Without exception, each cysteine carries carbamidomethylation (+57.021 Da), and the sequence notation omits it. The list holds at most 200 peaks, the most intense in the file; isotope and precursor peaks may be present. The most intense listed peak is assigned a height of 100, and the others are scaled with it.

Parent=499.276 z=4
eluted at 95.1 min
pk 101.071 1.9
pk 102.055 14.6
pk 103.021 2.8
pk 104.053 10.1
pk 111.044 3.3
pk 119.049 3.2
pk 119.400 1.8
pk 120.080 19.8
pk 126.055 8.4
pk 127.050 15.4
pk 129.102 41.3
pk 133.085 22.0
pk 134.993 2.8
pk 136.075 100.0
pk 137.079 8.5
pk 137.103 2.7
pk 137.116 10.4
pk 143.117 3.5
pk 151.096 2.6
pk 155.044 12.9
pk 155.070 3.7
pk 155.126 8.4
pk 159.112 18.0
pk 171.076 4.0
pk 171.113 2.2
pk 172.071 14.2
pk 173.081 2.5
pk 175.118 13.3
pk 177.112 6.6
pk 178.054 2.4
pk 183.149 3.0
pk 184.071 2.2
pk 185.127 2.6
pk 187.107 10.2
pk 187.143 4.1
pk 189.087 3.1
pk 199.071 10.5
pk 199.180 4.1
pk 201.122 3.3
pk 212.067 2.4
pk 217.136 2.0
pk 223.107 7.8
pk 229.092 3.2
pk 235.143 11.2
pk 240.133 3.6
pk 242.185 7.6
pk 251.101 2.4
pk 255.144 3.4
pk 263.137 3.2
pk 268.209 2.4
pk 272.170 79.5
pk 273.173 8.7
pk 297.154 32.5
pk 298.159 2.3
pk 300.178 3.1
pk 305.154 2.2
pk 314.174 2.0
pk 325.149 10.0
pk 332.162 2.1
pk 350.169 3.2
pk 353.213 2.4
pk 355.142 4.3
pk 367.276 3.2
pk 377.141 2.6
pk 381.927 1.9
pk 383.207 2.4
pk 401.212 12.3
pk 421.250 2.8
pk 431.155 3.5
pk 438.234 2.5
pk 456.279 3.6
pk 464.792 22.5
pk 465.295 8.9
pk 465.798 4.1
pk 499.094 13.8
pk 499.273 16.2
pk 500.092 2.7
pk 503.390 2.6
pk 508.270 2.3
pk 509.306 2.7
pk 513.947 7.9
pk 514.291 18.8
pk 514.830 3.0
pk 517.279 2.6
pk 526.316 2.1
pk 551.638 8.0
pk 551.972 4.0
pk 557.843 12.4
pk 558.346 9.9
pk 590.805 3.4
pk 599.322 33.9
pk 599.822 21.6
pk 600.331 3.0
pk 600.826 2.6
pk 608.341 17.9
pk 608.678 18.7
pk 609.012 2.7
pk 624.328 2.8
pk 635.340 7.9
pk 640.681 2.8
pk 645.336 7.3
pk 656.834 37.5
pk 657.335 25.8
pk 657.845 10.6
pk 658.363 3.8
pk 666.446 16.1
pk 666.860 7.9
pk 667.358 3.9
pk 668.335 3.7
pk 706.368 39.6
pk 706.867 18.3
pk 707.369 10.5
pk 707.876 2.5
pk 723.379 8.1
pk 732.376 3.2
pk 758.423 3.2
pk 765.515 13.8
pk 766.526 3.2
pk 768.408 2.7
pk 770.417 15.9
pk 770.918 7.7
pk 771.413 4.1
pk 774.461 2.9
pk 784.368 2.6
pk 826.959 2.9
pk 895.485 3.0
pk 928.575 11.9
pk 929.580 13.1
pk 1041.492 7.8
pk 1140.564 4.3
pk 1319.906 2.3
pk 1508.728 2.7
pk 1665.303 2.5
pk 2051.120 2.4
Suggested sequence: GNGLIKVN[Deamidated]GRPLEMIEPR
Est. probability: 99%
Molecular formula: C86H148N26O26S
Share of listed intensity explained: 44%
Observed mass: 1993.075 Da
Residues whose order the peaks leave open: G1-N2, G9-E13
Fragment matches: 102.055 Imm-E, 104.053 Imm-M, 155.044 b2-NH3, 172.071 b2, 175.118 y1, 212.067 b3-NH3, 229.092 b3, 255.144 y2-NH3, 272.170 y2, 273.173 y2 M+1, 325.149 b4-NH3, 383.207 y3-H2O, 401.212 y3, 456.279 IKVN[Deamidated] internal, 499.273 p++++, 513.947 y13+++, 514.291 y4, 551.638 y14+++, 551.972 y14+++ M+1, 590.805 y10-NH3++, 599.322 y10++, 599.822 y10++ M+1, 608.341 y16+++, 608.678 y16+++ M+1, 609.012 y16+++ M+2, 645.336 y5, 656.834 y11++, 657.335 y11++ M+1, 666.860 b13-NH3++, 667.358 b13-NH3++ M+1, 706.368 y12++, 706.867 y12++ M+1, 707.369 y12++ M+2, 707.876 y12++ M+3, 732.376 b14-NH3++, 770.417 y13++, 770.918 y13++ M+1, 771.413 y13++ M+2, 826.959 y14++

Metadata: In terms of species, the sample is from Homo sapiens. The sample: material: UPS1 protein standard spike-in; dose: 100 fmol UPS1; method: Q Exactive shotgun LC-MS/MS. The digestion used trypsin. For these spectra the fragmentation method was HCD.